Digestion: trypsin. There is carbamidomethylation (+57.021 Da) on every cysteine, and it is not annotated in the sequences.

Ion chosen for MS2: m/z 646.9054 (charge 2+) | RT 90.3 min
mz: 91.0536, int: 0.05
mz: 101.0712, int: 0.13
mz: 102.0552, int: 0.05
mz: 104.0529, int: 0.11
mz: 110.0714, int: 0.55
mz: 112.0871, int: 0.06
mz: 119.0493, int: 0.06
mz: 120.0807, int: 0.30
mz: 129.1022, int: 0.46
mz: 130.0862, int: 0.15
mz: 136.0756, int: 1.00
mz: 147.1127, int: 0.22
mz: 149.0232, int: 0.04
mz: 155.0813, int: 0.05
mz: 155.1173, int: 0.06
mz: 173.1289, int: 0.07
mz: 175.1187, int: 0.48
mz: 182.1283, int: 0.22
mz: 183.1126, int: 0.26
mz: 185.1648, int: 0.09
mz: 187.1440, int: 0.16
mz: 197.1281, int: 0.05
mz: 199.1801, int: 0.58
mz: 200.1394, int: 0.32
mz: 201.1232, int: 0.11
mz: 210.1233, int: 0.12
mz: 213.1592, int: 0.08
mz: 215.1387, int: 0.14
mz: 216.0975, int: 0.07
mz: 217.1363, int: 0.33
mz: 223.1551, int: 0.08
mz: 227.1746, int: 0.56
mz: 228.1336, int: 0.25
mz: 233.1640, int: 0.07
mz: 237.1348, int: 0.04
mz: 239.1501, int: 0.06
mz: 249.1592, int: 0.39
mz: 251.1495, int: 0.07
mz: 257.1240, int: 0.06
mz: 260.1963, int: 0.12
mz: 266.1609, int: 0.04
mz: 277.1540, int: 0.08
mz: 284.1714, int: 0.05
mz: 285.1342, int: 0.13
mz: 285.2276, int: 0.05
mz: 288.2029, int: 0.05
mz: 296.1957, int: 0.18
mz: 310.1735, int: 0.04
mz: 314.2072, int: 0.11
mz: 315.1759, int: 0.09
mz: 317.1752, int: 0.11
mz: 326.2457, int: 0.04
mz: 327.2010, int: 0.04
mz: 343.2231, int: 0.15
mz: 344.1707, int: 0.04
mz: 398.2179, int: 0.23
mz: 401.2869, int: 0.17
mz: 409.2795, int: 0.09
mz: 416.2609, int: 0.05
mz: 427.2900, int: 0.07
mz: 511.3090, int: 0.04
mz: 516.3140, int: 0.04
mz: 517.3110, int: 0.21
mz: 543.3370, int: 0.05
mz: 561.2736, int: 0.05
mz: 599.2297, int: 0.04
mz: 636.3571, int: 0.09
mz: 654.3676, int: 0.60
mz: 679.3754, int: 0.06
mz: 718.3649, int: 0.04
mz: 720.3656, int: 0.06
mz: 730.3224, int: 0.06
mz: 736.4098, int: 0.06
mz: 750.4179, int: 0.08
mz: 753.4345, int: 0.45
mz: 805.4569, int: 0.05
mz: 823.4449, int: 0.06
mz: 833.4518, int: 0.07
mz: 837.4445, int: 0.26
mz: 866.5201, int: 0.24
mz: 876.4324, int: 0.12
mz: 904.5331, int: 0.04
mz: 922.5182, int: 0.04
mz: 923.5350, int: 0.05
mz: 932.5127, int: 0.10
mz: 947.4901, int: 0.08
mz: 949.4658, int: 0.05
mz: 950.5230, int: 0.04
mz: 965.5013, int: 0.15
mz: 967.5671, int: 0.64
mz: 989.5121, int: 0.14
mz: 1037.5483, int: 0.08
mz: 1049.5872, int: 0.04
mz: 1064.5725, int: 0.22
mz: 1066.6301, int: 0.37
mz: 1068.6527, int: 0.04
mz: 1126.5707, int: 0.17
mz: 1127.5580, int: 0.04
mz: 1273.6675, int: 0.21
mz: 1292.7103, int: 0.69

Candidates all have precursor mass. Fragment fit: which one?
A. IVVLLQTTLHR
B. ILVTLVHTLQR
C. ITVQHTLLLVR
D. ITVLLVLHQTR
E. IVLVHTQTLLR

B
Ion matches (b and y): 2 for A, 11 for B, 3 for C, 7 for D and 6 for E.

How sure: confident, 98%
Interpreted peaks: 101.0712: immonium Q; 110.0714: immonium H; 112.0871: immonium R-NH3; 175.1187: y1; 199.1801: a2; 227.1746: b2; 296.1957: int LVT-H2O; 314.2072: int LVT; 326.2457: b3; 409.2795: b4-H2O; 416.2609: y3; 427.2900: b4; 517.3110: y4; 636.3571: y5-H2O; 654.3676: y5; 736.4098: y6-NH3; 753.4345: y6; 866.5201: y7; 967.5671: y8; 1066.6301: y9
Further peaks fit a co-eluting peptide: QVVQSAYDIIR, charge 2, m/z 646.35; its peaks: 228.1336: b2; 288.2029: y2; 327.2010: b3; 401.2869: y3; 516.3140: y4; 679.3754: y5; 750.4179: y6; 837.4445: y7; 965.5013: y8; 1064.5725: y9